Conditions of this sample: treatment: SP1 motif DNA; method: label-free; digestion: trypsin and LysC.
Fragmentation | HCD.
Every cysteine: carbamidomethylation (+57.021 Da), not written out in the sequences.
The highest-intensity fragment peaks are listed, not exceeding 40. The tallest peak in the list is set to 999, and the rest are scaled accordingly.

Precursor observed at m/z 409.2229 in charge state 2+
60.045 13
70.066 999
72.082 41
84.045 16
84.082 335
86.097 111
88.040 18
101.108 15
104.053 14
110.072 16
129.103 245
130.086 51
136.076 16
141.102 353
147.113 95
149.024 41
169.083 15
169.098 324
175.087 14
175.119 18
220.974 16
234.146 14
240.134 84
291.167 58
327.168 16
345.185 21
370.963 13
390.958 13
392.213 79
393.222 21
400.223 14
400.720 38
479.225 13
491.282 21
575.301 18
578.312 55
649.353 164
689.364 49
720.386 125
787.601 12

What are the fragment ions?
m/z 147.113: y1
m/z 234.146: y2
m/z 291.167: y3
m/z 392.213: y4
m/z 491.282: y5
m/z 578.312: y6
m/z 649.353: y7
m/z 720.386: y8
m/z 169.098: b2
m/z 240.134: b3
m/z 327.168: b4
m/z 129.103: y1-H2O
m/z 130.086: y1-NH3
m/z 141.102: a2
m/z 400.223: prec-H2O++
m/z 60.045: imm. S
m/z 70.066: imm. P
m/z 72.082: imm. V
m/z 84.082: imm. K-NH3
m/z 101.108: imm. K

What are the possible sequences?
PAASVTGSK (probable)

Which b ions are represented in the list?
b2, b3 and b4.

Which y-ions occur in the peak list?
y1, y2, y3, y4, y5, y6, y7 and y8.

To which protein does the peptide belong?
Proliferation marker protein Ki-67 (MKI67, P46013), residues 1444 to 1452.

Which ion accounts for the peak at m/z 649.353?
m/z 649.353 represents y7, namely the last 7 residues (ASVTGSK), charge 1+.